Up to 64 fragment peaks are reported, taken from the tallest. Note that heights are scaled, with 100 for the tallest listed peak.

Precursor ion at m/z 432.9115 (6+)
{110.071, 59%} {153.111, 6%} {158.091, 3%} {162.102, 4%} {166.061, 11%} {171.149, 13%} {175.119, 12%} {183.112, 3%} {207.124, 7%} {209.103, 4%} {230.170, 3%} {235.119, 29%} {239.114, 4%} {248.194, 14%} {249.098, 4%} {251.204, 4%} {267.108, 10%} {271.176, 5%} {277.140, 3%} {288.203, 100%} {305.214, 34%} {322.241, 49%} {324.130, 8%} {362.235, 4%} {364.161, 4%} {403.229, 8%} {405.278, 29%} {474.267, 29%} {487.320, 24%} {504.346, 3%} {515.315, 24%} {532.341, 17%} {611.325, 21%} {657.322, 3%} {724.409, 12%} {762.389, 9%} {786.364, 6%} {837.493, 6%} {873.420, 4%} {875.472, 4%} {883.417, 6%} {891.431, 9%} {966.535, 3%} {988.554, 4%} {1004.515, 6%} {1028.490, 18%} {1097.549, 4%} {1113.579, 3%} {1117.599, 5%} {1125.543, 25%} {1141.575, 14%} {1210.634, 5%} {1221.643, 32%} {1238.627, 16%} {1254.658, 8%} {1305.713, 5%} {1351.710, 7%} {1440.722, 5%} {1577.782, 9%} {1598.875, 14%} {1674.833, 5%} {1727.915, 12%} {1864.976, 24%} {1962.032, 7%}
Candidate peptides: {"[+304.2071]-QVVPHEHRPEIELLHADLR": "99%"}
Chemical formula: C109[13C]7H187N33[15N]2O32
Calculated mass: 2591.4257 Da
Intensity explained: 59%
Backbone bonds with an ion: 14 of 18
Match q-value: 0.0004
Protein match: Laminin subunit alpha-5 (Lama5, Q61001)
Organism: Mus musculus
Neutral mass: 2591.425 Da
Peak identities:
* 110.071 = imm H
* 158.091 = y1-NH3
* 175.119 = y1
* 207.124 = internal PH-CO
* 209.103 = internal HA
* 235.119 = internal PH
* 239.114 = internal HE-CO
* 249.098 = internal HE-H2O
* 267.108 = internal HE
* 271.176 = y2-NH3
* 288.203 = y2
* 305.214 = tag ion
* 324.130 = internal HAD
* 364.161 = internal PHE
* 403.229 = y3
* 405.278 = a1
* 474.267 = y4
* 504.346 = a2
* 515.315 = b2-NH3
* 532.341 = b2
* 611.325 = y5
* 657.322 = internal PHEHR
* 724.409 = y6
* 837.493 = y7
* 966.535 = y8
* 1305.713 = y11
* 1598.875 = y13
* 1727.915 = y14
* 1864.976 = y15
* 1962.032 = y16

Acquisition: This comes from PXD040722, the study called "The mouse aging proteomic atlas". The sample is from Mus musculus. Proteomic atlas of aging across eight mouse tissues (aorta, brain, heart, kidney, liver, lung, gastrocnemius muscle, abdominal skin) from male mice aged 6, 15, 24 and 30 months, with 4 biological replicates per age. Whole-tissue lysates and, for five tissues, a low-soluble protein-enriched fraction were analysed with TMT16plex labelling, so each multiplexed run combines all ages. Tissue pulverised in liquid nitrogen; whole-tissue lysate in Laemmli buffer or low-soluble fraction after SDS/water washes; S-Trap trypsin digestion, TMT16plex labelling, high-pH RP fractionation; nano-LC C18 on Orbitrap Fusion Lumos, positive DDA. Proteins were subjected to digestion with trypsin. Acquisition was done on Orbitrap Fusion Lumos.